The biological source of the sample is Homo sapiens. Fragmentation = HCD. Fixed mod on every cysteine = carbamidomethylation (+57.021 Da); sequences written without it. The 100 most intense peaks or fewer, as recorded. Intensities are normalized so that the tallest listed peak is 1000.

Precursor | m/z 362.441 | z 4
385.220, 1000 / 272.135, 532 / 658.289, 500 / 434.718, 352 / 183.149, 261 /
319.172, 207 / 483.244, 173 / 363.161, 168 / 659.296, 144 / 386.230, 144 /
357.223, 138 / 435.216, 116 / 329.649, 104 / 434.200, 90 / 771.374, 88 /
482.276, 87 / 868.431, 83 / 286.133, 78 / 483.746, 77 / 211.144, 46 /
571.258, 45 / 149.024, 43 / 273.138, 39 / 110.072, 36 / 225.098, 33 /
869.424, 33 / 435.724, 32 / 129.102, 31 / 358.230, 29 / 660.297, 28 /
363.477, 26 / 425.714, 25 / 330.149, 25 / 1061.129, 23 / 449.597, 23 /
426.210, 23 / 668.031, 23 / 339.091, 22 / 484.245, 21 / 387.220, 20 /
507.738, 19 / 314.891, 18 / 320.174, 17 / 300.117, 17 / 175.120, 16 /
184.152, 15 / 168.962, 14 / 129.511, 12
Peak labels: 110.072 H immonium; 175.120 y1; 183.149 internal LP-CO; 184.152 internal LP-CO iso1; 211.144 internal LP; 225.098 internal SH; 272.135 b2; 273.138 b2 iso1; 286.133 y5²⁺; 319.172 y3; 320.174 y3 iso1; 329.649 y6²⁺; 330.149 y6²⁺ iso1; 357.223 a3; 385.220 b3; 386.230 b7-H2O²⁺; 425.714 y8-H2O²⁺; 434.200 y4; 434.718 y8²⁺; 435.216 y8²⁺ iso1; 482.276 b4; 483.244 y9²⁺; 483.746 y9²⁺ iso1; 484.245 y9²⁺ iso2; 571.258 y5; 658.289 y6; 659.296 y6 iso1; 660.297 y6 iso2; 771.374 y7; 868.431 y8
Best hit: RDLPPPISHDGSR (confidence 99%)
Modified residues: none
Chemical formula: C61H99N21O20
Theoretical neutral mass: 1445.7375 Da
Matched intensity: 89%
Bond coverage: 10 of 12
From protein: Synaptotagmin-17 (SYT17, Q9BSW7)
Location: 209-221
Measured neutral mass: 1445.735 Da
Stretches of unproven order: R1-D2, G11-S12